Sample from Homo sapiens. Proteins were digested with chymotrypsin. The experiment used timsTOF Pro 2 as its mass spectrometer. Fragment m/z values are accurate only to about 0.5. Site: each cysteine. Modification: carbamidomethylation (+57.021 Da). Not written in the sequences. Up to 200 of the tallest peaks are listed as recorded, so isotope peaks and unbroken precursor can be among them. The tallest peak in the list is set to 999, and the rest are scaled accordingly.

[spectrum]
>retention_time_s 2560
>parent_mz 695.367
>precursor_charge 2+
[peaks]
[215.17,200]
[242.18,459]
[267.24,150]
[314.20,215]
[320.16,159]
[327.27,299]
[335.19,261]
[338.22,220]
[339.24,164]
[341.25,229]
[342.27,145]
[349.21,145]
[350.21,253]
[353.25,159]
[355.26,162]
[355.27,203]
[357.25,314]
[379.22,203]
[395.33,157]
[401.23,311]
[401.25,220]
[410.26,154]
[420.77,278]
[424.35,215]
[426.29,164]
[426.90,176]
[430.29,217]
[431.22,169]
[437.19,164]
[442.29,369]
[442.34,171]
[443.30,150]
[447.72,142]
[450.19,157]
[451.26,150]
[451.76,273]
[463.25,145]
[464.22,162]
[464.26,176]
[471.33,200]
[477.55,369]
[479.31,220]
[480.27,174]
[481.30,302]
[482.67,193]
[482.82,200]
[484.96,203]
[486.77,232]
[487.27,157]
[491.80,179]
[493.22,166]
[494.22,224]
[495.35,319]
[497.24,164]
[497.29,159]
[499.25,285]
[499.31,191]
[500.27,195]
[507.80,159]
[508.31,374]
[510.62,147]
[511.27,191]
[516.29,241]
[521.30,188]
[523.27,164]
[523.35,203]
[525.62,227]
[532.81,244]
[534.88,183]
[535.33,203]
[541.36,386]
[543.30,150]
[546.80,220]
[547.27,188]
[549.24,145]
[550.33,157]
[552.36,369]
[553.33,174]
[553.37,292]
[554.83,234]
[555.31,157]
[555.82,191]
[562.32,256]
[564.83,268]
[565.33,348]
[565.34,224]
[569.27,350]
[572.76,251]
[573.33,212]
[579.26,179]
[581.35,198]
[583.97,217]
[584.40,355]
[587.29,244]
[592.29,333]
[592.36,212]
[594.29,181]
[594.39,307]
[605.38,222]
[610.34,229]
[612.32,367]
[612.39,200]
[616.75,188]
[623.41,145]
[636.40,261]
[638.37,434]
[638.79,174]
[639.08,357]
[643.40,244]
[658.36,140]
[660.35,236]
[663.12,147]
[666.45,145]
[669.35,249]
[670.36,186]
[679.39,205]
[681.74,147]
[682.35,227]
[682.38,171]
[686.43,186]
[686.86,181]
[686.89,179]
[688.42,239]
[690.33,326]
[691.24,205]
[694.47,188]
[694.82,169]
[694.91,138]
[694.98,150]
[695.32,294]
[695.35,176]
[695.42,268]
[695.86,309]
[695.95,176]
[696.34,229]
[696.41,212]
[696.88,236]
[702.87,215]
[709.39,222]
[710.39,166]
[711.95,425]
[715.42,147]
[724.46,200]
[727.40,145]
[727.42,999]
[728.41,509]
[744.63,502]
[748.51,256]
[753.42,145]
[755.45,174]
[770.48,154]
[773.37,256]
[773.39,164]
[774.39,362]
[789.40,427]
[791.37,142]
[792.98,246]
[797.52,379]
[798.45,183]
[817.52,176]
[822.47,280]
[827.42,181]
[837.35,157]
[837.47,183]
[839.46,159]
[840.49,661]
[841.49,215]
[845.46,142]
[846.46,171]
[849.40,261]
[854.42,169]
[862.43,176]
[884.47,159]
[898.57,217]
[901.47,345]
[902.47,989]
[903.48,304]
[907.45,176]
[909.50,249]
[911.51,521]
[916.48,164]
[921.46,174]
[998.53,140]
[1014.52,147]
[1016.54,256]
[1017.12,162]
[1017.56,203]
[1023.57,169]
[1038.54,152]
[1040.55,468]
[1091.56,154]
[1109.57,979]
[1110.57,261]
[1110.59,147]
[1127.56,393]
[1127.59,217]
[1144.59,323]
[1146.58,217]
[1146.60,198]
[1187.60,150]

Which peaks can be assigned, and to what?
  242.18 b3
  327.27 a4
  350.21 y3
  355.27 b4
  442.29 b5
  479.31 y4
  523.35 b6-H2O
  541.36 b6
  550.33 y5
  594.39 b7-H2O
  612.32 b7
  686.43 precursor-H2O²⁺
  709.39 b8-H2O
  727.42 b8
  728.41 b8 M+1
  822.47 b9-H2O
  840.49 b9
  841.49 b9 M+1
  849.40 y8
  911.51 b10
  1040.55 b11
  1109.57 b12-H2O
  1110.57 b12-H2O M+1
  1127.56 b12

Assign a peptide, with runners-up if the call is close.
AIGLSVADLAESIM (0.99)

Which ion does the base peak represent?
Ion: b8. m/z: 727.42. Corresponds to the first 8 residues (AIGLSVAD), charge 1+.

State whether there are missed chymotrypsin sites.
2 altogether: after L4 and L9.